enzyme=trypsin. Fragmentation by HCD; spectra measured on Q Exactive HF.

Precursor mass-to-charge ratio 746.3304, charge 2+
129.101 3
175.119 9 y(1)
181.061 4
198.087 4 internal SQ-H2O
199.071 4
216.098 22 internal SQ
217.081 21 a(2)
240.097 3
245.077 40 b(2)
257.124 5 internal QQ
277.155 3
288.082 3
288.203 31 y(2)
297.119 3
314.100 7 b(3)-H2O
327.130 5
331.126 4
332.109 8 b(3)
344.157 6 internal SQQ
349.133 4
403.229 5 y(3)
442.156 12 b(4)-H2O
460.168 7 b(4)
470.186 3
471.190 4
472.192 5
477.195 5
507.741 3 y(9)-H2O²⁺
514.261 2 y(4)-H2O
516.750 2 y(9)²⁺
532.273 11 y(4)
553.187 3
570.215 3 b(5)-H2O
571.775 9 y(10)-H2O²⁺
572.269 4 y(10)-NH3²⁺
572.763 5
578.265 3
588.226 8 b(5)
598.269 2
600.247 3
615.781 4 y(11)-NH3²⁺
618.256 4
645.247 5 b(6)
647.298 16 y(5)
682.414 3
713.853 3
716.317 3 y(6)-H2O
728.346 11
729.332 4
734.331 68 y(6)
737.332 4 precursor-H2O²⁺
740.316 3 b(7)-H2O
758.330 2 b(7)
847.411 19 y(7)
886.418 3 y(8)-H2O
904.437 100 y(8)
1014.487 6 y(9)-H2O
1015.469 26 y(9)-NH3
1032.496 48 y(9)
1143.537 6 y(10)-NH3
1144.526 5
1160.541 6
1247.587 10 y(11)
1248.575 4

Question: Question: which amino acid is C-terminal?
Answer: Arginine [R].

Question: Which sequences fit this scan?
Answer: DESQQGLSDEDLR
Assignment confidence: 99%

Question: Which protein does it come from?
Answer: aromatase (LOC118299913, A0A8D2ZXH9), residues 310 to 322 (not unique: other genes encoding it, 1).

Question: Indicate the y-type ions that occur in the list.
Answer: y1, y2, y3, y4, y5, y6, y7, y8, y9 and y11.

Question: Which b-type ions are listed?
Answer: b2, b3, b4, b5, b6 and b7.